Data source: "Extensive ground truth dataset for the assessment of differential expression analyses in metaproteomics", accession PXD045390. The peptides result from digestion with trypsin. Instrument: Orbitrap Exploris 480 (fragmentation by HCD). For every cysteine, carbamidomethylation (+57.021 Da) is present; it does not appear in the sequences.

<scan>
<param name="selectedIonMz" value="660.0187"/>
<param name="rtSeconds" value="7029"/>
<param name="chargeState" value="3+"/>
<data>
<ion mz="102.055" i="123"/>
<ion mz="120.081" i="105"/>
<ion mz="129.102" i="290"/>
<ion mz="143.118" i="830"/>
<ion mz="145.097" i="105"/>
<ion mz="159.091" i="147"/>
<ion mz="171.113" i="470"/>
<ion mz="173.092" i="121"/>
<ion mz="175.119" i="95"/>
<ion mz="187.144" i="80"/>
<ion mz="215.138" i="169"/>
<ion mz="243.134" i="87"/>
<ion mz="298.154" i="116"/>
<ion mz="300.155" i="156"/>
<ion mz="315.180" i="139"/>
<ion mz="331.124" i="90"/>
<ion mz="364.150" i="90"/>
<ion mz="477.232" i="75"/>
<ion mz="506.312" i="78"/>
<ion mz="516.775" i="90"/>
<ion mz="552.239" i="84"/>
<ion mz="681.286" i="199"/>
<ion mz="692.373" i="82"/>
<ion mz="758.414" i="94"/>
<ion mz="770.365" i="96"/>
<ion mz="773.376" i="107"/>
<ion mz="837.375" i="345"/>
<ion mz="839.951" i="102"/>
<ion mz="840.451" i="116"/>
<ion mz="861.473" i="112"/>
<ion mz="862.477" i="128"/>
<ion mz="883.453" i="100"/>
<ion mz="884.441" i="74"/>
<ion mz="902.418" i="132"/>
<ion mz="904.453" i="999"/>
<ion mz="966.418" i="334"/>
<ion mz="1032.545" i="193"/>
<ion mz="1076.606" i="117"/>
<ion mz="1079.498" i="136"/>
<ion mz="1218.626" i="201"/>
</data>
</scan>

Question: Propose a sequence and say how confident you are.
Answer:
1) AVEYALLWKPDADLFAR (confident, 99%)

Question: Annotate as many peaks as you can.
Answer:
y8	904.453
a2	143.118
b2	171.113
y10	1218.626
y9	1032.545
b3	300.155
imm W	159.091
internal WK	315.180
imm E	102.055
y14²⁺ isotope	840.451
imm F	120.081
y14²⁺	839.951
y1	175.119
y13²⁺	758.414
internal EYA	364.150
y9²⁺	516.775
y6	692.373
y4	506.312
internal EYAL	477.232
Likely co-fragmented peptide: ATADAGLSTLIEGVEM(+15.99)TER, charge 3, m/z 660.66; its peaks: b2 173.092, y5 681.286, y7 837.375, y8 966.418, y9 1079.498